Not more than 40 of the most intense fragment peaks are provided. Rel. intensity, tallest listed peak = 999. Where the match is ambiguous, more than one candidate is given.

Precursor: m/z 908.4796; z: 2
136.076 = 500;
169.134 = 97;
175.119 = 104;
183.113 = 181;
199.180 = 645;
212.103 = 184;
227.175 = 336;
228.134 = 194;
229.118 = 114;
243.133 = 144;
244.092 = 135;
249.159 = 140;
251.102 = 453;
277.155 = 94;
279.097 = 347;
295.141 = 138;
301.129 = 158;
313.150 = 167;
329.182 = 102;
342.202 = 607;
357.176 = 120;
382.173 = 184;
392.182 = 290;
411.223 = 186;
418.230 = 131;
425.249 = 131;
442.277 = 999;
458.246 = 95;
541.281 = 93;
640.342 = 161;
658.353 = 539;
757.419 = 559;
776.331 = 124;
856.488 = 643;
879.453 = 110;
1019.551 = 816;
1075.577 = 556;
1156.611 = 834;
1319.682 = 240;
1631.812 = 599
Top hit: GGLEVEGVPVFNTVAEAK 90%
Bond coverage: 5 of 17
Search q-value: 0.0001
Source protein: Succinate--CoA ligase [ADP-forming] subunit alpha (sucD, A0A0B6AQA9)
Organism: Priestia megaterium
Neutral mass: 1814.945 Da
Stretches of unproven order: G1-L3, V5-V8, P9-V10, F11-V14, A15-K18
Fragment matches:
ion	m/z
y10	1075.577
b3	228.134
y4	418.230
b4	357.176
y8	879.453
y3-H2O	329.182

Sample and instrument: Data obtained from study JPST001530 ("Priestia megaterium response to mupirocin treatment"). Sample species: Priestia megaterium NBRC 15308 = ATCC 14581. Recorded for this sample: strain: NBRC 15308 (ATCC 14581). Digestion enzyme: trypsin. Spectra from Q Exactive.